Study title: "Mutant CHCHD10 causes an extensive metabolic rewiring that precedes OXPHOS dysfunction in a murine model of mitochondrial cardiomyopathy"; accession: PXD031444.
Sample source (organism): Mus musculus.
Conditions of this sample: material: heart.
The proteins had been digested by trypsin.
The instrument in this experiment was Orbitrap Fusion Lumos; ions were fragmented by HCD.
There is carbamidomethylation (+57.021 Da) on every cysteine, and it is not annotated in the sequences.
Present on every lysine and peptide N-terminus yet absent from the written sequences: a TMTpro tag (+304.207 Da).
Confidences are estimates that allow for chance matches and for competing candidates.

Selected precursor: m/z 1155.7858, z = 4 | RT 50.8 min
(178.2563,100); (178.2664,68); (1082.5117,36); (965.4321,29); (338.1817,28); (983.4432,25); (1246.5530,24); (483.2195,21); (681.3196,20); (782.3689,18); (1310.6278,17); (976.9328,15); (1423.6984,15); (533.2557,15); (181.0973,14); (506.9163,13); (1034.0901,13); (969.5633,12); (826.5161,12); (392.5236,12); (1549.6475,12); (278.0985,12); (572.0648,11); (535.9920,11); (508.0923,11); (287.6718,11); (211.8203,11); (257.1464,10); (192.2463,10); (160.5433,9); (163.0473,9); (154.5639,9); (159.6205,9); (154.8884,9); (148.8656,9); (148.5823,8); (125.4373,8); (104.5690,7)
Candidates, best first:
1. CSETGGSVVELPTVSQEPSGPSDSETDCM(+15.99)YGNGKDYR, 0.60
Neutral mass: 4619.114 Da
Ion assignments: 1082.5117 (b8), 965.4321 (b7-18), 338.1817 (y2), 983.4432 (b7), 681.3196 (b3), 782.3689 (b4), 1310.6278 (b10), 1423.6984 (b11)